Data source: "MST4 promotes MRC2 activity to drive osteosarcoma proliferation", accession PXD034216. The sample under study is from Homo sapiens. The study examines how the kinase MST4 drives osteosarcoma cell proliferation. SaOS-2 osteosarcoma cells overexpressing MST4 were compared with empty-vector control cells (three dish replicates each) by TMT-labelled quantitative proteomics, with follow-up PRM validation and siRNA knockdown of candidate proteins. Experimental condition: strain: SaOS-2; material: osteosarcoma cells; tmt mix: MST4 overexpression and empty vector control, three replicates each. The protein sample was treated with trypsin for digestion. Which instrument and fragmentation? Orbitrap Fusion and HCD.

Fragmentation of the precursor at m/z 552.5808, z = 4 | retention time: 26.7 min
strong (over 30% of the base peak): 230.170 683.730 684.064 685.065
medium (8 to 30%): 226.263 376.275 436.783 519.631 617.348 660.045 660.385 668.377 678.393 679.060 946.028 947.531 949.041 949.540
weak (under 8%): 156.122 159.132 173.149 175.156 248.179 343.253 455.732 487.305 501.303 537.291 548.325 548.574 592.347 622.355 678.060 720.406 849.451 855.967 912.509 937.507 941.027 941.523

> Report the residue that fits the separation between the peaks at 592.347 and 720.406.
Difference 128.059, in line with glutamine (Q) (residue mass 128.059).

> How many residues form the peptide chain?
Number of residues: 11.

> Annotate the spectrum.
y1 +K(tmt) (376.28) | y3 +SE (592.35) | y4 +Q (720.41) | y5 +E (849.45) | y7²⁺ +EK(tmt) (668.38) | y10³⁺ +GK(tmt)D (622.36) | b1 +(tmt)-L (343.25) | b4²⁺ +GK(tmt)D (436.78) | b5²⁺ +E (501.30) | y2-H2O (487.31) | p-NH3⁴⁺ (548.33) | tag ion (230.17) | p-NH3⁴⁺ isotope (548.57)

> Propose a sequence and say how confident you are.
(tmt)-LGK(tmt)DEK(tmt)EQSEK(tmt) [high]

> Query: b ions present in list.
b1, b4 and b5.

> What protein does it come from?
Nipped-B-like protein (NIPBL, Q6KC79), residues 331 to 341.